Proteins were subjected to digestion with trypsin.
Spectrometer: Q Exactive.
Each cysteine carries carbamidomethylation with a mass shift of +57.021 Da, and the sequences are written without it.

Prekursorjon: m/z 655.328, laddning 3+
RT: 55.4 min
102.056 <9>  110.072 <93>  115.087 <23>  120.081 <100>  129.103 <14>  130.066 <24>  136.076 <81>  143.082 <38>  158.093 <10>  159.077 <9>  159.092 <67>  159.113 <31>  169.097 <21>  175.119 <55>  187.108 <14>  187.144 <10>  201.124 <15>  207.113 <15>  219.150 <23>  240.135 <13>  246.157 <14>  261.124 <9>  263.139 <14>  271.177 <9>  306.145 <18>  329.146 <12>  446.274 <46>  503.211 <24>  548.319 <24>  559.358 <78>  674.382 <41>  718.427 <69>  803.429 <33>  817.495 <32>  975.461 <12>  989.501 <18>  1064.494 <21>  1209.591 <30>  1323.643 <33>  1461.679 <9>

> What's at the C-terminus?
Arginine (R)

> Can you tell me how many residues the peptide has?
17 residues.

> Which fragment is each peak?
y1 +R at 175.119 | y4 +GTI at 446.274 | y5 +I at 559.358 | y6 +D at 674.382 | y7 +E at 803.429 | y8 +W at 989.501 | y10 +GY at 1209.591 | y11 +N at 1323.643 | b2 +VS at 187.108 | b9 at 975.461 | y1-NH3 at 158.093 | y2-NH3 at 271.177 | b2-H2O at 169.097 | b3-H2O at 240.135 | a2 at 159.113 | SA internal at 159.077 | SAF internal at 306.145 | immonium E at 102.056 | immonium H at 110.072 | immonium F at 120.081 | immonium Y at 136.076 | immonium W at 159.092

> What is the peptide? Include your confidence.
VSAFVHNGYWEDIGTIR
Confidence: 0.99
Apparently also in the isolation window: AAADYVGLPLYR [z=2] - b2 at 143.082 | b4 at 329.146 | y4 at 548.319 | y6 at 718.427 | y7 at 817.495